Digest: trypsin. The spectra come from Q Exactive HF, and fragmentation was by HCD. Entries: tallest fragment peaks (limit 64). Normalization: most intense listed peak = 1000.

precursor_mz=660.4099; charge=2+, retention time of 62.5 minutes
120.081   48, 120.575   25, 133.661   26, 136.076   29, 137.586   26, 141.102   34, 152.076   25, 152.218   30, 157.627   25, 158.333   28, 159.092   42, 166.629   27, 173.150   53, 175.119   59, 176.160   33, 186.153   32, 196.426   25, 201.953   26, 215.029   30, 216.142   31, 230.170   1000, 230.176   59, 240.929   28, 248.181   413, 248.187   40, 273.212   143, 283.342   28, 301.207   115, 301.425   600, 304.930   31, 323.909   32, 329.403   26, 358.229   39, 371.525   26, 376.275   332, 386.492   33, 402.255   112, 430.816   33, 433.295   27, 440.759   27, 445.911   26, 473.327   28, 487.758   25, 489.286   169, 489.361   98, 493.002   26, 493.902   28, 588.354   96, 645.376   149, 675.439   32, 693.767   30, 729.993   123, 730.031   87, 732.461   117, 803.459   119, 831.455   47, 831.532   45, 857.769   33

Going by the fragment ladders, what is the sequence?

Since the precursor at m/z 660.4099 has charge 2+, its neutral mass is 1318.805 Da.

From a start of water plus a proton (19.018), the y ions read from the C-terminal end:
y1 376.275: +357.257 = K(+229.16)
y2 489.361: +113.086 = L/I
y3 675.439: +186.078 = W
y4 732.461: +57.022 = G
y5 831.532: +99.071 = V
Difference between MH+ and the last y ion: 488.28 = a gap that may be C(+57.02) + V, or M + Q, after taking off the terminal +229.16 (this step gives no order)

b series, N-terminal residue first, counted from a proton (1.007):
b1 301.207: +300.200 = A with the terminal +229.16
b2 402.255: +101.048 = T
b3 489.286: +87.031 = S
b4 588.354: +99.068 = V
b5 645.376: +57.022 = G
b6 831.455: +186.079 = W
The whole peptide (MH+ - H2O) lies 470.35 above the last b ion, matching a gap that may be K(+229.16) + L/I (this step gives no order)

The match is [+229.1629]-ATSVGWLK[+229.1629] (calculated mass 1318.801 Da). The mass differences alone cannot distinguish L from I.

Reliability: 99%
Marked peaks:
230.170 intact tag
376.275 y1
489.286 b3
645.376 b5
273.212 a1
803.459 a6
732.461 y4
301.207 b1
402.255 b2
489.361 y2
588.354 b4
831.455 b6
831.532 y5
159.092 imm. W
675.439 y3